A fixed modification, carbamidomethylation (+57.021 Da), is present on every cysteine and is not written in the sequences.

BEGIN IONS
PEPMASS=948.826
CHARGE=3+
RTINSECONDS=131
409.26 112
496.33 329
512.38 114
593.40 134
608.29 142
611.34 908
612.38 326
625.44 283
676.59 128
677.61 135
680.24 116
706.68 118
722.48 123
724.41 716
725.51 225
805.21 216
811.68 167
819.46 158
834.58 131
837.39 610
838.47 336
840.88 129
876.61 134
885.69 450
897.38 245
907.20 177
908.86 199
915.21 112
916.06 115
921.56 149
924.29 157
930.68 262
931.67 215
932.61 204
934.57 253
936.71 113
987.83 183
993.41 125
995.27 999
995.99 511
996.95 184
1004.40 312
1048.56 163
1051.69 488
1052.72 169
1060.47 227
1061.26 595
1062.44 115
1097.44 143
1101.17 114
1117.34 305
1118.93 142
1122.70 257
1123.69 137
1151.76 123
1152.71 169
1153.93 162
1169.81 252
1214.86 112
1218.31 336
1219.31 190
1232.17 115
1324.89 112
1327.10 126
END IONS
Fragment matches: y3 +FDK = 409.26, y4 +S = 496.33, y5 +D = 611.34, y6 +L = 724.41, y9 +TLL = 1051.69, y10 +A = 1122.70, b6 = 625.44, b7 +P = 722.48, b11 = 1151.76, b13²⁺ +SI = 676.59, b20²⁺ = 1061.26, b9-NH3 = 934.57, b8-H2O or y7-H2O = 819.46, y7 or b8 = 837.39, y18²⁺ or b19²⁺ = 1004.40, y5 iso1 = 612.38, y6 iso1 = 725.51, y9 iso1 = 1052.72
Proposed peptides:
  IINIGNPDNEASIEELATLLLDSFDK (possible)
  IINIGNPDNEASIQELATLLLDSFDK at M+1 (unlikely)
Observed mass: 2843.456 Da

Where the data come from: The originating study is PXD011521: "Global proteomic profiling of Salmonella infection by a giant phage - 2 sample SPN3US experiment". Protein digestion was performed with trypsin. MS/MS acquired on LTQ Orbitrap Velos. The fragment scans are low resolution (about ±0.5 m/z).